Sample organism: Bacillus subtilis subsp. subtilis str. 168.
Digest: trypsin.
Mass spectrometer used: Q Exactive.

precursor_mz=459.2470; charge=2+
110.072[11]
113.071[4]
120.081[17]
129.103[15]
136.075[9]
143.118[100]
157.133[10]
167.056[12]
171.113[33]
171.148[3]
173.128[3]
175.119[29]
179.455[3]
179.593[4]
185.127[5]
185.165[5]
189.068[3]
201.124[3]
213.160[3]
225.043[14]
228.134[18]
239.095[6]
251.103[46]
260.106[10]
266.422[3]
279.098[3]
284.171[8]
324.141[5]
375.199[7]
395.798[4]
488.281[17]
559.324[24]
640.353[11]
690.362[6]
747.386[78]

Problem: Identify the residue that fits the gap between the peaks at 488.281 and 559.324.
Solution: With a residue mass of 71.037, alanine (A) matches the gap of 71.043.

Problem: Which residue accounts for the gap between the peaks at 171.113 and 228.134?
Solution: That is a gap of 57.021, so it matches glycine (G) (residue mass 57.021).

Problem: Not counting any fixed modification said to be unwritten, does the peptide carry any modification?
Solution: No modification to report.

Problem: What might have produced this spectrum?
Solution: AVGMAIAER - 99%

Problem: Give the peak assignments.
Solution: 143.118 is a2; 747.386 is y7; 171.113 is b2; 175.119 is y1; 559.324 is y5; 228.134 is b3; 488.281 is y4; 157.133 is internal AI-CO; 260.106 is internal GMA; 375.199 is y3; 690.362 is y6; 185.127 is internal AI; 189.068 is internal GM

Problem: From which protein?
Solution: Transketolase (tkt, P45694), residues 124 to 132.

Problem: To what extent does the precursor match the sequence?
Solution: Using the theoretical m/z of 459.2473, one obtains an error of -0.6 ppm.

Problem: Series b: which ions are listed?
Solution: b2 and b3.